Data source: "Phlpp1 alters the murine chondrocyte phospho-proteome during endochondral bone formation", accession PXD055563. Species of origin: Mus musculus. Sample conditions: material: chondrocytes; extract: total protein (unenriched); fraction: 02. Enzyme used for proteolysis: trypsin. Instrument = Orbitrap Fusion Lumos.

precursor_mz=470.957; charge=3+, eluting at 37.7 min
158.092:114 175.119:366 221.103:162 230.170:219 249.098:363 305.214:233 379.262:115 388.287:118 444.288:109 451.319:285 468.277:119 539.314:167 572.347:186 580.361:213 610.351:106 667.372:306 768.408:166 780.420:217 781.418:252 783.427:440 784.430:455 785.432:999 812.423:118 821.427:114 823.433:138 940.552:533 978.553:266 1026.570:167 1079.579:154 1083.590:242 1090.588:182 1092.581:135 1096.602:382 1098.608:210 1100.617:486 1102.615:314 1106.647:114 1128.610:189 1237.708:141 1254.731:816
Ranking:
- [TMTpro]-RAAVEEK[TMTpro] (probable, 90%)
Monoisotopic mass: 1409.8488 Da
Intensity explained: 7%
Neutral mass: 1409.849 Da
Residues the ladder does not order: R1-E5
Fragment ions:
451.319  y1
305.214  intact tag
580.361  y2